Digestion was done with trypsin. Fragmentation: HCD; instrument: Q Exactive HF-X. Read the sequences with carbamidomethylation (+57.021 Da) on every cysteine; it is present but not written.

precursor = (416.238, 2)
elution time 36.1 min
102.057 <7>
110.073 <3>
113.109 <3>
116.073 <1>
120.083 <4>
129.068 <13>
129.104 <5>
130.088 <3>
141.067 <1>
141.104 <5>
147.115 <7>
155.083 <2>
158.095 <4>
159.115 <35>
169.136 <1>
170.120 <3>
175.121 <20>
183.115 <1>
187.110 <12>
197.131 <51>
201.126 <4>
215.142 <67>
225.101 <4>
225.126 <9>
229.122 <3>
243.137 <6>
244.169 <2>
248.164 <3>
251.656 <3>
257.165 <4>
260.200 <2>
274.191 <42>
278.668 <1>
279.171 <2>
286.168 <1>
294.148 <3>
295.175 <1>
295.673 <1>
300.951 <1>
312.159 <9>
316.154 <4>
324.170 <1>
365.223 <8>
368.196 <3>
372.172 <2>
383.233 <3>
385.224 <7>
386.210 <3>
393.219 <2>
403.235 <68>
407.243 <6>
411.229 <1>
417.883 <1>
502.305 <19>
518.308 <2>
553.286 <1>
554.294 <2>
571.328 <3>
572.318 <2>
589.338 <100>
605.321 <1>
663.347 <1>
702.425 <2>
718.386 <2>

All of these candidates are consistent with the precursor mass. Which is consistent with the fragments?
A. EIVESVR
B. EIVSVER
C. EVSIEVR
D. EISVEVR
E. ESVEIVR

EISVEVR, candidate D.

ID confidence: secure
Labelled peaks: y5 589.34, y3 403.24, a2 215.14, y2 274.19, int SV-CO 159.12, y1 175.12, y4 502.31, int SV 187.11, b3-H2O 312.16, b2-H2O 225.13, y3-H2O 385.22, a1 102.06, b2 243.14, int IS 201.13, int SVE 316.15, y1-NH3 158.10, y2-NH3 257.17, int VE 229.12, y4^2 251.66, y3-NH3 386.21, y5-H2O 571.33, y6 702.43, y5^2 295.18, b4-H2O 411.23, y5-H2O^2 286.17, int IS-H2O 183.12